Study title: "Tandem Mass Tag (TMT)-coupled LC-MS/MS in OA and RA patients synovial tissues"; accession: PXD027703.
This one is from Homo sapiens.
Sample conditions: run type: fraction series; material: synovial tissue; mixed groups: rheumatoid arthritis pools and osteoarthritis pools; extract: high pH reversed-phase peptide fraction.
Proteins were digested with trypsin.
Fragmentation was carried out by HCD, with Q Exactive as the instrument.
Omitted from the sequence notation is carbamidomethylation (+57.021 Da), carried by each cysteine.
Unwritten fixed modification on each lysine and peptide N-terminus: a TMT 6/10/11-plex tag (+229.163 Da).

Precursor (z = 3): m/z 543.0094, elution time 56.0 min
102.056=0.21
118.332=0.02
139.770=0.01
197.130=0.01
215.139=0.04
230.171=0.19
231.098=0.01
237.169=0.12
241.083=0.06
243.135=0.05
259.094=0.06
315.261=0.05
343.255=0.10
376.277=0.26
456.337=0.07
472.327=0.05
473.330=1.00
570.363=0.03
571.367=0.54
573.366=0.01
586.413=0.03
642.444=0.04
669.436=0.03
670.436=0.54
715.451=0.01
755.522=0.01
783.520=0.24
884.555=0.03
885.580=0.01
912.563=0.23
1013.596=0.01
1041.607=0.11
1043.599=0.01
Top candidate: ILDVLEEIPK, probability 0.99
Elemental formula: C70[13C]8H133N13[15N]2O21; Calculated mass: 1626.0010 Da; Share of listed intensity explained: 94%; Backbone bonds with an ion: 9 of 9; Source protein: NADH dehydrogenase [ubiquinone] 1 alpha subcomplex subunit 5 (NDUFA5, Q16718); Protein positions: 31-40; Organism: Homo sapiens; Measured neutral mass: 1626.006 Da; Residues the ladder does not order: none
Labelled peaks: 473.330 = y2 | 670.436 = b4 | 571.367 = b3 | 376.277 = y1 | 783.520 = b5 | 912.563 = b6 | 102.056 = imm E | 230.171 = whole tag | 237.169 = y2^2 | 1041.607 = b7 | 343.255 = b1 | 456.337 = b2 | 259.094 = EE internal | 241.083 = EE-18 internal | 315.261 = a1 | 243.135 = LE internal | 642.444 = a4 | 215.139 = LE-28 internal | 586.413 = y3 | 231.098 = EE-28 internal | 755.522 = a5 | 715.451 = y4